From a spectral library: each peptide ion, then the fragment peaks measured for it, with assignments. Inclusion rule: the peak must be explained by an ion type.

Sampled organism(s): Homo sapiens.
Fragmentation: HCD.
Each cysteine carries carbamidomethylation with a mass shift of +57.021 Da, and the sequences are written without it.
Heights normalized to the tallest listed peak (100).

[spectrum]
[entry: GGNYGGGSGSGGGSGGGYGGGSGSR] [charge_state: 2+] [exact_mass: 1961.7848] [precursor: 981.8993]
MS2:
115.05|20.47 <b2>;
136.08|48.58 <Imm-Y>;
175.12|33.79 <y1>;
229.09|83.15 <b3>;
250.12|18.85 <int. NY-28>;
262.15|14.94 <y2>;
278.11|15.61 <int. NY>;
319.17|18.60 <y3>;
463.23|24.41 <y5>;
489.17|16.24 <b6-17>;
520.25|37.89 <y6>;
546.19|17.91 <b7-17>;
577.27|87.84 <y7>;
633.23|14.39 <b8-17>;
740.33|34.45 <y8>;
797.35|31.05 <y9>;
854.38|39.38 <y10>;
911.39|79.30 <y11>;
998.42|42.24 <y12>;
1055.44|59.81 <y13>;
1112.47|69.68 <y14>;
1169.49|100.00 <y15>;
1256.52|47.66 <y16>;
1313.54|89.89 <y17>;
1400.58|40.50 <y18>;
1457.59|34.18 <y19>;
1514.62|43.77 <y20>;
1571.64|71.44 <y21>
Match probability: 99%

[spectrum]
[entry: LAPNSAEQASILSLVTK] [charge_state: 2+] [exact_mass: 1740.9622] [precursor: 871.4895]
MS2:
147.11|4.95 <y1>;
212.10|21.57 <int. PN>;
248.16|13.66 <y2>;
299.13|6.40 <int. PNS>;
347.23|12.57 <y3>;
499.22|12.79 <int. PNSAE>;
547.34|13.40 <y5>;
660.44|11.57 <y6>;
770.42|16.32 <y15-18^2>;
770.92|21.34 <y15-17^2>;
779.43|100.00 <y15^2>;
814.94|5.05 <y16^2>;
860.54|17.94 <y8>;
931.58|19.48 <y9>;
1059.64|17.05 <y10>;
1188.70|22.29 <y11>;
1259.71|7.04 <y12>;
1328.74|14.82 <y13-18>;
1346.76|17.25 <y13>
Match probability: 99%